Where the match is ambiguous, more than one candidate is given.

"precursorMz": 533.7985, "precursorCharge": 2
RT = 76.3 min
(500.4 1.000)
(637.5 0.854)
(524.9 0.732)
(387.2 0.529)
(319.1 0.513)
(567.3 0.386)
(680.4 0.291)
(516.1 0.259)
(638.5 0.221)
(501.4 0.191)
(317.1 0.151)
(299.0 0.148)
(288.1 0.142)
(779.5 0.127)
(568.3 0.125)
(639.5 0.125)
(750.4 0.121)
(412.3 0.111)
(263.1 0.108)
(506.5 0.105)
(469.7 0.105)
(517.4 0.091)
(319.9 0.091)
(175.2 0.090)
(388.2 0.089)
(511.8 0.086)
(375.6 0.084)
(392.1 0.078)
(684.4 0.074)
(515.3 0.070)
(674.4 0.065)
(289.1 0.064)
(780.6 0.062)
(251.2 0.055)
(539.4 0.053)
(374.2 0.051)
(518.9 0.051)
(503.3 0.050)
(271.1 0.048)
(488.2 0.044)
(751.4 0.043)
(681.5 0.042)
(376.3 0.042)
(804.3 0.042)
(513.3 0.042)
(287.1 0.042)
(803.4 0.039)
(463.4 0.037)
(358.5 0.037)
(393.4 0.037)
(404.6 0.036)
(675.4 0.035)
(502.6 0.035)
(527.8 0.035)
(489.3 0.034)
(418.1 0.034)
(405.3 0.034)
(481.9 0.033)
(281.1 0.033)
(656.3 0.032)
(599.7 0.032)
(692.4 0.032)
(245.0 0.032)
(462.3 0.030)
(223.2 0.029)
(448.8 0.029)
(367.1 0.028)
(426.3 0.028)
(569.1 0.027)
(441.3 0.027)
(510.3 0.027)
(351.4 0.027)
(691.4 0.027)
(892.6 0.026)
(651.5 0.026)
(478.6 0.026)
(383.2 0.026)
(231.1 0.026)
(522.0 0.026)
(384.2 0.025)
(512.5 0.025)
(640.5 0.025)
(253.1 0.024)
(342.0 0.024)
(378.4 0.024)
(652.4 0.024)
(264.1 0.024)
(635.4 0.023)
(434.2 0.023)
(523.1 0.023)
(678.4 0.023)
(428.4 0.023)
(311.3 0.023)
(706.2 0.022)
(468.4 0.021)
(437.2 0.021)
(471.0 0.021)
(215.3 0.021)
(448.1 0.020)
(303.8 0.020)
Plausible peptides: {"KEELHLLQG": "highly likely"}
Chemical formula: C47H79N13O15; Explained intensity: 57%; Protein: Centriolin (CNTRL, Q7Z7A1); Peptide ends: one end was not made by the enzyme; Order not fixed by the main ion series: L7-G9
What each peak is: y3 (317.1) | b5²⁺ (319.1) | b3 (387.2) | b3 iso1 (388.2) | y8²⁺ (469.7) | b4 (500.4) | b4 iso1 (501.4) | p-H2O²⁺ (524.9) | y5 (567.3) | y5 iso1 (568.3) | b5 (637.5) | b5 iso1 (638.5) | y6 (680.4) | y6 iso1 (681.5) | b6 (750.4) | b6 iso1 (751.4)

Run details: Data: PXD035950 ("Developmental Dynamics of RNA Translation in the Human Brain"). The sample material stems from Homo sapiens. Sample conditions: material: neurons. Cleaved with trypsin. Instrument: LTQ Orbitrap Velos; fragmentation: CID. The fragment scans are low resolution (about ±0.5 m/z).